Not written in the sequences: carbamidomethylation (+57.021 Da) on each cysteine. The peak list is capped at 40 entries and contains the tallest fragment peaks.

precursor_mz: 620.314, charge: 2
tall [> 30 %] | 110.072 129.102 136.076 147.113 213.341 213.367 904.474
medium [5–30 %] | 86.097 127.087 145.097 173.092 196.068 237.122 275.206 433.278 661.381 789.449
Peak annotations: y1 at 147.113; y2 at 275.206; y4 at 433.278; y6 at 661.381; y7 at 789.449; y8 at 904.474; b2 at 173.092; y1-H2O at 129.102; a2 at 145.097; immonium Y at 136.076
Assignment: ATYDQEVSAKK, probability 99%
PTMs: none; Molecular formula: C53H86N14O20; Intensity explained: 68%; Bonds covered: 7 of 10; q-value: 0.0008; Protein match: Band 7 domain-containing protein (DPMN_150656, A0A9D4FI36); Location: 222-232; Species: Dreissena polymorpha; Residues the ladder does not order: A1-T2, E6-V7, S8-A9

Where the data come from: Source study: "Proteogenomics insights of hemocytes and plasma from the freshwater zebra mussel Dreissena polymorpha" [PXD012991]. The sample was sourced from Dreissena polymorpha. Protease for the digest: trypsin. Instrument | Q Exactive.